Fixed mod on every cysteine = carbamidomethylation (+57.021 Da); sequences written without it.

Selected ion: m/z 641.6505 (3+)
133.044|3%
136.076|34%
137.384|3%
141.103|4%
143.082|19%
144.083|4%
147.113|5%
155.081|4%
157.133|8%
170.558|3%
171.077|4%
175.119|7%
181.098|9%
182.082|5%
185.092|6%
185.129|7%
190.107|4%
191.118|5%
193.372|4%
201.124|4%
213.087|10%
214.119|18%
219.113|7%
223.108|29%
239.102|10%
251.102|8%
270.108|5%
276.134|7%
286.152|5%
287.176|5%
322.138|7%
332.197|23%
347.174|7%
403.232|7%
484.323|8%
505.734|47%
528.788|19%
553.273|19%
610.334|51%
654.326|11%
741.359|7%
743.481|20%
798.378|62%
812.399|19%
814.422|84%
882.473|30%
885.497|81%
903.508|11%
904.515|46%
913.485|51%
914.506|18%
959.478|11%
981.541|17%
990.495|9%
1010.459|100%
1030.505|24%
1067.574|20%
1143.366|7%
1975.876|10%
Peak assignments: y1 +R at 175.119, y5 at 553.273, y6 +T at 654.326, y7 +S at 741.359, y8 +G at 798.378, y10 +PD at 1010.459, y10++ at 505.734, b2 +RE at 286.152, b5 +PLN at 610.334, b7 +FG at 814.422, b8 +V at 913.485, a8 at 885.497, PD-CO internal at 185.092, PD internal at 213.087, PDG internal at 270.108
Peptide matches:
  REPLNFGVPDGSTGFSSR: 99%
Mods: none
Monoisotopic mass: 1921.9282 Da
Error: +0.7 ppm
Share of listed intensity explained: 51%
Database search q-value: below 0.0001
Protein match: Receptor-binding cancer antigen expressed on SiSo cells (Ebag9, Q9D0V7)
Residues: 113-130
Protein's organism: Mus musculus
Measured neutral mass: 1921.930 Da
Residues the ladder does not order: R1-E2, P3-N5, F6-G7, P9-D10, G14-S17

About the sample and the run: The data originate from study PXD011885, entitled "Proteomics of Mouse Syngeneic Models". This sample is of Mus musculus origin. The sample: strain: A20; tumor type: B cell lymphoma; extract: membrane-enriched fraction. Enzymatic digestion was performed using trypsin. Fragmentation: HCD; instrument: Q Exactive.